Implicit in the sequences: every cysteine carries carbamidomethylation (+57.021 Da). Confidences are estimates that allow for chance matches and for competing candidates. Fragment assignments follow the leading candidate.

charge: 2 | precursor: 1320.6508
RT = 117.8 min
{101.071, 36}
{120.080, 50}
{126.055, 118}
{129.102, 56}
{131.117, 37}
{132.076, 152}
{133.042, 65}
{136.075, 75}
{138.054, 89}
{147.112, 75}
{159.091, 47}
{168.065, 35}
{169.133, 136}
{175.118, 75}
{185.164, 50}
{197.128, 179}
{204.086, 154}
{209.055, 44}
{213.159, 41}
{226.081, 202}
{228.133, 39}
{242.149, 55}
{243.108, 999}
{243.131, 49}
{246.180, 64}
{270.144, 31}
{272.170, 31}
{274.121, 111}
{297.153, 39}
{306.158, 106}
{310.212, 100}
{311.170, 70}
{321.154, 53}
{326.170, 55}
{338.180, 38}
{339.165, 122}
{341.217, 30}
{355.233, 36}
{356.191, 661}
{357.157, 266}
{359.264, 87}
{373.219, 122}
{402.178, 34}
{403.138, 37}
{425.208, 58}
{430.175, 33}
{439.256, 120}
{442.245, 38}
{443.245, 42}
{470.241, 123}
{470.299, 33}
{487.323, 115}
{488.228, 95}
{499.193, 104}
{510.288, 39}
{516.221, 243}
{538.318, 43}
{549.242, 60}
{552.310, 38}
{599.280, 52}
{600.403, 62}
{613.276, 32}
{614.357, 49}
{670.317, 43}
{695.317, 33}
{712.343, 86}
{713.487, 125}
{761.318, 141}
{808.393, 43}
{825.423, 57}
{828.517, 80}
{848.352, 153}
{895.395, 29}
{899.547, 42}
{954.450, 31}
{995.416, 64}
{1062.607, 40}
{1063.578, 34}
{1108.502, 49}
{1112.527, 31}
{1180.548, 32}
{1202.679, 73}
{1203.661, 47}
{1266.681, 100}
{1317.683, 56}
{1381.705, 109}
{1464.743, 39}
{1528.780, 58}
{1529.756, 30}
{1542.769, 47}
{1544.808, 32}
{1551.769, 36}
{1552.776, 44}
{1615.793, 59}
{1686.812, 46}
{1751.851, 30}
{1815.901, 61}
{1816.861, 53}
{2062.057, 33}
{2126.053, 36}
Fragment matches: 147.11: y1 +K | 246.18: y2 +V | 359.26: y3 +L | 487.32: y4 +Q | 600.40: y5 +L | 713.49: y6 +L | 828.52: y7 +D | 899.55: y8 +A | 1062.61: y9 +Y | 1266.68: y11 +GM[Oxidation] | 1381.71: y12 +N[Deamidated] | 1528.78: y13 +F | 1615.79: y14 +S | 808.39: y14^2 | 1686.81: y15 +A | 1815.90: y16 +E | 243.11: b2 +NQ | 356.19: b3 +L | 516.22: b4 +C | 613.28: b5 +P | 712.34: b6 +V | 825.42: b7 +I | 1112.53: b10 +EAS | 129.10: y1-18 | 470.30: y4-17 | 1202.68: y11-64 | 226.08: b2-17 | 338.18: b3-18 | 339.17: b3-17 | 499.19: b4-17 | 695.32: b6-17 | 488.23: a4 | 169.13: PV-28 internal | 185.16: VI-28 internal | 197.13: PV internal | 213.16: VI internal | 242.15: QL internal | 243.13: IE internal | 274.12: LC internal | 310.21: PVI internal | 341.22: QLV internal | 355.23: LLQ internal | 357.16: CPV internal | 402.18: QLC internal | 439.26: PVIE internal | 470.24: LCPV internal | 510.29: PVIEA internal | 101.07: immonium Q | 120.08: immonium F | 133.04: immonium C(cam) | 136.08: immonium Y
Top hit: NQLCPVIEASFN[Deamidated]GM[Oxidation]YADLLQLVK
Certainty: secure
PTMs: deamidation on N12 and oxidation on M14; Precursor error: -4.0 ppm; Intensity explained: 67%; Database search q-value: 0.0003; Species: Homo sapiens; Stretches of unproven order: N1-Q2, G13-M14

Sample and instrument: Species listed for the study: Mycobacterium tuberculosis and Homo sapiens. Proteins digested by filter-aided sample preparation (FASP) with trypsin; shotgun LC-MS/MS on an Ultimate 3000 nano-LC coupled to a Q Exactive mass spectrometer, data-dependent acquisition. Sample conditions: extract: FASP tryptic digest. Proteins were subjected to digestion with trypsin. The peptide ions were fragmented by HCD; the mass spectrometer was Q Exactive.